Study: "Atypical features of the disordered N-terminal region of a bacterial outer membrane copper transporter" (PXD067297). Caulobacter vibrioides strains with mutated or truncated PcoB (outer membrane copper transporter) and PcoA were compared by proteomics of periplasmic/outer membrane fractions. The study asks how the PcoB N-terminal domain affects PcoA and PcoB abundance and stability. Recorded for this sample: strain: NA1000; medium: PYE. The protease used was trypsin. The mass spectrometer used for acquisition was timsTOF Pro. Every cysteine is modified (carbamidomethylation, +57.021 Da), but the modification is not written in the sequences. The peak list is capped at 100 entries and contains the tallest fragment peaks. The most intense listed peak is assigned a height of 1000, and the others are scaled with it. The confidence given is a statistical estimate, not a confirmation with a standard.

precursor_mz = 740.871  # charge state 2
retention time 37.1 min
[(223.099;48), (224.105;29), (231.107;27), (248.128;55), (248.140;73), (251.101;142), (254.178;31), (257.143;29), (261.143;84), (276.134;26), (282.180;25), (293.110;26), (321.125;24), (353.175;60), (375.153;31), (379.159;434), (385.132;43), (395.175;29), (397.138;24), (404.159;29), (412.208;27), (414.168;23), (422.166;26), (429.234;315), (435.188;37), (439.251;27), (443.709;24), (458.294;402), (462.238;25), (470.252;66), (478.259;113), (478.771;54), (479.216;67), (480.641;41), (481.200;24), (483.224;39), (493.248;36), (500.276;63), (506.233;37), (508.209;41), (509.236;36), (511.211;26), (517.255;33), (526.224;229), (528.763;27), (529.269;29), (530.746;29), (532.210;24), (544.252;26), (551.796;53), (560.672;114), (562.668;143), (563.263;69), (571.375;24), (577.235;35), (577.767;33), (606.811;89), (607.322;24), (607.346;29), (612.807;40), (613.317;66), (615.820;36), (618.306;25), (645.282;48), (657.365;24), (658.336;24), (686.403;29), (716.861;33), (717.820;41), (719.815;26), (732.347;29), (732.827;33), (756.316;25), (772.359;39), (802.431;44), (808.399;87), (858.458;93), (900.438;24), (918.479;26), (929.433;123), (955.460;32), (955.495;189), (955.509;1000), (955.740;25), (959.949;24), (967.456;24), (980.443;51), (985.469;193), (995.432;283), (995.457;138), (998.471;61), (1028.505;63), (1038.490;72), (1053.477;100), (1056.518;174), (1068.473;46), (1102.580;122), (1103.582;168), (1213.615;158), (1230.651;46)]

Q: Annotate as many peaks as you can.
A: 955.51 is y9, 379.16 is b3, 458.29 is y4, 526.22 is b4, 1213.62 is y11-NH3, 251.10 is b2, 1102.58 is y10, 478.26 is y9++, 858.46 is y8, 606.81 is y11-H2O++, 551.80 is y10++, 1230.65 is y11, 385.13 is int. PGDD, 508.21 is b4-H2O, 615.82 is y11++, 686.40 is y6, 732.35 is precursor-NH3++, 439.25 is int. DIPI, 571.38 is y5

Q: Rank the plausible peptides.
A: {"SYQFPGDDIPITK": "99%"}